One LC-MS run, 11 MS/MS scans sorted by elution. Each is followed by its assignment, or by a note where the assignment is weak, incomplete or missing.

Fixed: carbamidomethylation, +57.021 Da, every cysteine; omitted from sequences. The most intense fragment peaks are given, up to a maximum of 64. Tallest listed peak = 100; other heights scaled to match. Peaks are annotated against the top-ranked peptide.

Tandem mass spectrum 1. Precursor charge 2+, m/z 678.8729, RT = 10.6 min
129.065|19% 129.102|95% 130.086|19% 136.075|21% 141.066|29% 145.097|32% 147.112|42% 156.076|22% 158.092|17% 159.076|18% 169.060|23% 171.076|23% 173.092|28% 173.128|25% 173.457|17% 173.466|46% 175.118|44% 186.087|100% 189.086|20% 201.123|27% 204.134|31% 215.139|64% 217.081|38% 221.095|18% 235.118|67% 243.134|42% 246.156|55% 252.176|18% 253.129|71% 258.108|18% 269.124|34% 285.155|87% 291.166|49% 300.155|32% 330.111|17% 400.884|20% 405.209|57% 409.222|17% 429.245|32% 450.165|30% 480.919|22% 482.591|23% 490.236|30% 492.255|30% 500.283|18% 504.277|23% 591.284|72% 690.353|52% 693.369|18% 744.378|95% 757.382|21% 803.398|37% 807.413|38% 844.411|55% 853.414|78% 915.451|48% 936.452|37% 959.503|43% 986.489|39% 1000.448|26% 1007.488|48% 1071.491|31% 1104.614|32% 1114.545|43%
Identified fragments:
| m/z | ion |
|---|---|
| 156.076 | y1 |
| 253.129 | y2 |
| 744.378 | y7 |
| 959.503 | y9 |
| 186.087 | b2 |
| 285.155 | b3 |
| 1104.614 | b11 |
| 235.118 | y2-18 |
| 169.060 | b2-17 |
| 158.092 | a2 |
| 492.255 | int PGSIH |
Match: GQVLSKPGSIHPH (prob. 0.99)
Modifications: none
Formula: C60H97N19O17
Calculated monoisotopic mass: 1355.7310 Da
Mass error: +0.2 ppm
Bond coverage: 6 of 12

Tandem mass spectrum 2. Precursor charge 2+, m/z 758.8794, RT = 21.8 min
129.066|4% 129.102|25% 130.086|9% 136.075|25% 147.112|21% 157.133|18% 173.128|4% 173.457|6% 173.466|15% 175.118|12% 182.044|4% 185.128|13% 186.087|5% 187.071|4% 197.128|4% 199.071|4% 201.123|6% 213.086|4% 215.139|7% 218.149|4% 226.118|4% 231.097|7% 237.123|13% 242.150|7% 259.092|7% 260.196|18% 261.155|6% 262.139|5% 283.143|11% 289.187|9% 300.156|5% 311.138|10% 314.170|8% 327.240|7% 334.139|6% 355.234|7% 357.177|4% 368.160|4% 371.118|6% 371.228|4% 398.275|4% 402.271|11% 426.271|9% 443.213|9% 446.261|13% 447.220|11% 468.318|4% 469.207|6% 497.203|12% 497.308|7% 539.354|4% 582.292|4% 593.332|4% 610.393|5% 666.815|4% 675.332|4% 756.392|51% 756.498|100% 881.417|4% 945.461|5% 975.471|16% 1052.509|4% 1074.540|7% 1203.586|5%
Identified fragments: no ion series assigned
Match: no confident match

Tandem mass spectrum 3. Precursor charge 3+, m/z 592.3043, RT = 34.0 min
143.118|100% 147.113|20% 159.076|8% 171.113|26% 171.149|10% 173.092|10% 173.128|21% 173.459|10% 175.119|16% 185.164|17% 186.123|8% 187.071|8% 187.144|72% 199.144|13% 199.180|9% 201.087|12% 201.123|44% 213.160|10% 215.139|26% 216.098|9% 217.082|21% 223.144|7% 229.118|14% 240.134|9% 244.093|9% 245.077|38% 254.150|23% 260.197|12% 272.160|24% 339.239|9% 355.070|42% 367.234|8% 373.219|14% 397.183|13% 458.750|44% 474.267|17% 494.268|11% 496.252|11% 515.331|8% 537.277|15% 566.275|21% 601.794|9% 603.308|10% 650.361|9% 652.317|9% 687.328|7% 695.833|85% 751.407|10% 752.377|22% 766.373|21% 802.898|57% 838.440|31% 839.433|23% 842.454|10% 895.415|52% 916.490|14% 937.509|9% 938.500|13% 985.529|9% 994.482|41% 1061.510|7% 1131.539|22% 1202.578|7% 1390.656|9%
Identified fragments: no ion series assigned
Match: unassigned

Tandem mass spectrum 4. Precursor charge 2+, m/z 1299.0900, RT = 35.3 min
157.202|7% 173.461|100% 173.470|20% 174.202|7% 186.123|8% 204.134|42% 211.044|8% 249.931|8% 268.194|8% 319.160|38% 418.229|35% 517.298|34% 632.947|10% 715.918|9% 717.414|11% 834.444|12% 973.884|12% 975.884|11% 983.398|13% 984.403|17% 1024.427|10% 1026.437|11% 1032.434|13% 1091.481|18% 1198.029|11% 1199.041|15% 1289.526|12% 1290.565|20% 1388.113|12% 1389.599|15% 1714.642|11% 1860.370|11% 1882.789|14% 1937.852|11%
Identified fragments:
| m/z | ion |
|---|---|
| 204.134 | y2 |
| 319.160 | y3 |
| 418.229 | y4 |
| 517.298 | y5 |
| 717.414 | y7 |
| 1289.526 | b11 |
| 186.123 | y2-18 |
| 973.884 | b18-18^2 |
Match: YDSTHGTFNHEVSATDDSIVVDGK with an M+3 precursor (prob. 0.90)
Modifications: none
Formula: C110H164N30O43
Calculated monoisotopic mass: 2593.1569 Da
Bond coverage: 6 of 23

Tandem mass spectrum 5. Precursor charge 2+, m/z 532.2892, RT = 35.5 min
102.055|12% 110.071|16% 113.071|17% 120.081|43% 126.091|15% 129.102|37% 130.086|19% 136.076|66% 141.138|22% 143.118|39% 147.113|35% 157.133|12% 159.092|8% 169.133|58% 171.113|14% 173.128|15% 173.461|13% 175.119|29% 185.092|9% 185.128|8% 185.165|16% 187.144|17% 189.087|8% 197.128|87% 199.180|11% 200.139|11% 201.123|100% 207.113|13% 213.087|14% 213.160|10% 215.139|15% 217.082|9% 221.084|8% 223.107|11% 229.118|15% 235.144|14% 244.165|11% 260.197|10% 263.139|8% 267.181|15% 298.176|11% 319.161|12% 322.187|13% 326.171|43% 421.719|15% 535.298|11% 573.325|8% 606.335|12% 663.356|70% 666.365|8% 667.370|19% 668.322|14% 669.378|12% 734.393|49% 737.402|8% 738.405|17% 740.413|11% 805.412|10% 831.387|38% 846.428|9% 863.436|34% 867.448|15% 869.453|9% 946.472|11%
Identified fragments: no ion series assigned
Match: unassigned

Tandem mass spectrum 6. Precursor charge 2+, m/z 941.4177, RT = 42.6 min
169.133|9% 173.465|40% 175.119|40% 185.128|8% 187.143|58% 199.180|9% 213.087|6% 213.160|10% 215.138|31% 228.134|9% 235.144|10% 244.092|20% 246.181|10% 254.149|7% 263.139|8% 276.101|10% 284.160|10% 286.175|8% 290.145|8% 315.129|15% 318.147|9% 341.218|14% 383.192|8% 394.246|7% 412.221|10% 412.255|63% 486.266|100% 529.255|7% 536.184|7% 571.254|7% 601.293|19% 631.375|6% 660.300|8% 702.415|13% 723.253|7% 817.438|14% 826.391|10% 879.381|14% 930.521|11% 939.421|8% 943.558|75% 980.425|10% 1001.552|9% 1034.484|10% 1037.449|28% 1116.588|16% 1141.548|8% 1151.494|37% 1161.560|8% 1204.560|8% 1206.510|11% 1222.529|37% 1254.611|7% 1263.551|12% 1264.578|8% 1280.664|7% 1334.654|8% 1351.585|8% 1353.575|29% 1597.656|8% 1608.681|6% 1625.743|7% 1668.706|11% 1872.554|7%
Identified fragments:
| m/z | ion |
|---|---|
| 175.119 | y1 |
| 290.145 | y2 |
| 1351.585 | y12 |
| 215.138 | b2 |
| 826.391 | b9-18 |
| 187.143 | a2 |
| 228.134 | int AVG |
Match: LTEADAVGSEM[+15.9949]EEGRDR with an M+1 precursor (prob. 0.70); else anything else (prob. 0.30)

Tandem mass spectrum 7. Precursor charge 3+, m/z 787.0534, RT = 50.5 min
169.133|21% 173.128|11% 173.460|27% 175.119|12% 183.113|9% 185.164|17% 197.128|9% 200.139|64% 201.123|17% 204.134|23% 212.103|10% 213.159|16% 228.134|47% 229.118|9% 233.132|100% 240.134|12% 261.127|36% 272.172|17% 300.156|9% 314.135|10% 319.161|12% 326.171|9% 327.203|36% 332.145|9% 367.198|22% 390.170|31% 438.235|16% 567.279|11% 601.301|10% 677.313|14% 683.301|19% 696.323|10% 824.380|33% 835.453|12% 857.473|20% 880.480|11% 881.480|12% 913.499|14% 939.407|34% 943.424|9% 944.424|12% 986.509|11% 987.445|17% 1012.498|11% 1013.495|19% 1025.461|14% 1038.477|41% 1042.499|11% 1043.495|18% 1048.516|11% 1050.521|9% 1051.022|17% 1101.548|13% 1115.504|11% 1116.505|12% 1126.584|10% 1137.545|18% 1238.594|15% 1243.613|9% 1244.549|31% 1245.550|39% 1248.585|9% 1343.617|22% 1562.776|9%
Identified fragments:
| m/z | ion |
|---|---|
| 204.134 | y2 |
| 367.198 | y3 |
| 438.235 | y4 |
| 567.279 | y5 |
| 696.323 | y6 |
| 824.380 | y7 |
| 939.407 | y8 |
| 1038.477 | y9 |
| 1137.545 | y10 |
| 1238.594 | y11 |
| 1562.776 | y14 |
| 1048.516 | y18^2 |
| 261.127 | b2 |
| 390.170 | b3 |
| 197.128 | b2-64 |
| 326.171 | b3-64 |
| 601.301 | b10-18^2 |
| 233.132 | a2 |
Match: M[+15.9949]IEFEKPNITVVDQEEAYGK with an M+3 precursor (prob. 0.99)
Modifications: oxidation on M1
Formula: C104H162N24O36S
Calculated monoisotopic mass: 2355.1304 Da
Bond coverage: 13 of 19

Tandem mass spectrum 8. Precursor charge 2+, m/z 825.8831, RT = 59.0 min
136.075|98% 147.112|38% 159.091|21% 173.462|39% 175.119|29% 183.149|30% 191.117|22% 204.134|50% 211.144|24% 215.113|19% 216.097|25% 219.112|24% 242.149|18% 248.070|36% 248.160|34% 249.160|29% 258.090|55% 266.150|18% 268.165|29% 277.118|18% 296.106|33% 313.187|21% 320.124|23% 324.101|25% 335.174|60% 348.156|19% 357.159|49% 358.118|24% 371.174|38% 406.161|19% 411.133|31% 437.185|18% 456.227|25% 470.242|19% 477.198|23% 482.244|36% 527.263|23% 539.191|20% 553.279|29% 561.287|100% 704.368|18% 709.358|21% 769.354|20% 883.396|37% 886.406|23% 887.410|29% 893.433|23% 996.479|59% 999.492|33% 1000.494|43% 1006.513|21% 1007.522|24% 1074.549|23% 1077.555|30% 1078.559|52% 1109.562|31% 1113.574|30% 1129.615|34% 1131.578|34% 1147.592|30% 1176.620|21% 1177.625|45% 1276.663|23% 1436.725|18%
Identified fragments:
| m/z | ion |
|---|---|
| 147.112 | y1 |
| 204.134 | y2 |
| 335.174 | y3 |
| 482.244 | y4 |
| 553.279 | y5 |
| 769.354 | y7 |
| 883.396 | y8 |
| 996.479 | y9 |
| 1109.562 | y10 |
| 216.097 | b3 |
| 539.191 | b5 |
| 358.118 | b4-18 |
| 411.133 | int SCY |
| 437.185 | int CYI |
| 136.075 | Y immonium |
Match: GASCYILNTDAFMGK with an M+3 precursor (prob. 0.99)
Modifications: only the fixed ones
Formula: C71H110N18O23S2
Calculated monoisotopic mass: 1646.7433 Da
Bond coverage: 10 of 14

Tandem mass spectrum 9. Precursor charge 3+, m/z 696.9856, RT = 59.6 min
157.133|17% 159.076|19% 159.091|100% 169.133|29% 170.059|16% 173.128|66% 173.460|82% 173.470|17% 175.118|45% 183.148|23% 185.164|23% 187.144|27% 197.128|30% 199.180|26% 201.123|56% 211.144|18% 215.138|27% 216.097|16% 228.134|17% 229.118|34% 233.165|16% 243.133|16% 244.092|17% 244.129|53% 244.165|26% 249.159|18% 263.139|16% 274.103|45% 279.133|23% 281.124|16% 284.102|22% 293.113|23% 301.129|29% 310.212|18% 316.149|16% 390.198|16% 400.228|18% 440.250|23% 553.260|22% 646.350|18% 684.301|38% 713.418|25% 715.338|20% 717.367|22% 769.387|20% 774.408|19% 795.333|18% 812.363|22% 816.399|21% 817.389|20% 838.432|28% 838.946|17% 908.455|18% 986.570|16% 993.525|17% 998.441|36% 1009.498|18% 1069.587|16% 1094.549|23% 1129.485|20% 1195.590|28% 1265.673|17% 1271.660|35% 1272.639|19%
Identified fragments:
| m/z | ion |
|---|---|
| 390.198 | y3 |
| 553.260 | y4 |
| 684.301 | y5 |
| 812.363 | y6 |
| 998.441 | y7 |
| 1129.485 | y8 |
| 795.333 | y6-17 |
| 159.091 | W immonium |
Match: AAPVGCTSTIMWQMYNEK with an M+2 precursor (prob. 0.90)
Modifications: only the fixed ones
Formula: C90H139N23O28S3
Calculated monoisotopic mass: 2085.9322 Da
Bond coverage: 6 of 17

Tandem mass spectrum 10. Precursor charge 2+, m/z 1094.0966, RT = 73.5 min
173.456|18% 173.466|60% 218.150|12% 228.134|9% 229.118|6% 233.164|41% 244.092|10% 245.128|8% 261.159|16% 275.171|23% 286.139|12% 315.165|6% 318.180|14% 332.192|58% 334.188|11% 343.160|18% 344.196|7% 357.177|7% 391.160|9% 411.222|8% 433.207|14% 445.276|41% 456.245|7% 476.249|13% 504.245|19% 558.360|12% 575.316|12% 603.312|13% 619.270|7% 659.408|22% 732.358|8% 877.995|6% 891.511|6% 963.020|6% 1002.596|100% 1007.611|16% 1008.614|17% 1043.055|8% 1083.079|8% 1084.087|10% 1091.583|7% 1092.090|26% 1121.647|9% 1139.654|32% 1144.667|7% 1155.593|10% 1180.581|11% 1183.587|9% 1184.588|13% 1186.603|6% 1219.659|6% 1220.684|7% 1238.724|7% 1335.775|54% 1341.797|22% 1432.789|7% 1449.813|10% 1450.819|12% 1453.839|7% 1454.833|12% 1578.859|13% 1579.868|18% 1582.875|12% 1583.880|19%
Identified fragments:
| m/z | ion |
|---|---|
| 218.150 | y2 |
| 275.171 | y3 |
| 332.192 | y4 |
| 445.276 | y5 |
| 558.360 | y6 |
| 261.159 | b2 |
| 318.180 | b3 |
| 433.207 | b4 |
| 504.245 | b5 |
| 603.312 | b6 |
| 315.165 | y4-17 |
| 1450.819 | y14-18 |
| 233.164 | a2 |
| 476.249 | a5 |
| 575.316 | a6 |
| 228.134 | int LGG |
| 244.092 | int GDA |
| 286.139 | int LGD |
| 343.160 | int GDAV |
| 344.196 | int PFV |
| 357.177 | int LGDA |
Match: FLGDAVDNPERPFVAILGGAK with an M+1 precursor (prob. 0.90)
Modifications: none
Formula: C100H156N26O29
Calculated monoisotopic mass: 2185.1532 Da
Bond coverage: 10 of 20

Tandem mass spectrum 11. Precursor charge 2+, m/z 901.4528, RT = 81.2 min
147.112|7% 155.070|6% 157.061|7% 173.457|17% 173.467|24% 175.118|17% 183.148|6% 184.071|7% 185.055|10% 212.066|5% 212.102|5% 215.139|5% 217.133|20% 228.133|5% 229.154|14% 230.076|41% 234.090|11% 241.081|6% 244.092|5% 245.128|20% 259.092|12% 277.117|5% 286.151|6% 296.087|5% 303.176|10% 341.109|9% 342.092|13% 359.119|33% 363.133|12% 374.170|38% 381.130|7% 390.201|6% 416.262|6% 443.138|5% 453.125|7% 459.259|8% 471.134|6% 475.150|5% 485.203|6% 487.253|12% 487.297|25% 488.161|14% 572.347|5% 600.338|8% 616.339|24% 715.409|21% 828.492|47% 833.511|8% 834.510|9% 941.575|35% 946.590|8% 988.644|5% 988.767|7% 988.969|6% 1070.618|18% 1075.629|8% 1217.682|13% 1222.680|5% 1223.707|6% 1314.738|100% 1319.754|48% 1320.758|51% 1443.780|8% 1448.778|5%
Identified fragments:
| m/z | ion |
|---|---|
| 175.118 | y1 |
| 303.176 | y2 |
| 416.262 | y3 |
| 487.297 | y4 |
| 616.339 | y5 |
| 715.409 | y6 |
| 828.492 | y7 |
| 941.575 | y8 |
| 1070.618 | y9 |
| 1217.682 | y10 |
| 1314.738 | y11 |
| 1443.780 | y12 |
| 230.076 | b2 |
| 359.119 | b3 |
| 488.161 | b4 |
| 286.151 | y2-17 |
| 600.338 | y10-18^2 |
| 212.066 | b2-18 |
| 341.109 | b3-18 |
| 342.092 | b3-17 |
| 471.134 | b4-17 |
| 217.133 | int PF-28 |
| 241.081 | int EE-18 |
| 245.128 | int PF |
| 259.092 | int EE |
| 277.117 | int FE |
| 374.170 | int EPF |
| 390.201 | int FEI |
| 487.253 | int PFEI |
Match: NN[+0.9840]EEPFEILVEAIQR (prob. 0.80); else N[+0.9840]NEEPFEILVEAIQR (prob. 0.15)

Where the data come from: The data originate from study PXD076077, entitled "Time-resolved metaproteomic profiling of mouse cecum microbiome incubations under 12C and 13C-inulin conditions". Protease for the digest: trypsin. Spectra from Orbitrap Fusion, fragmentation method HCD.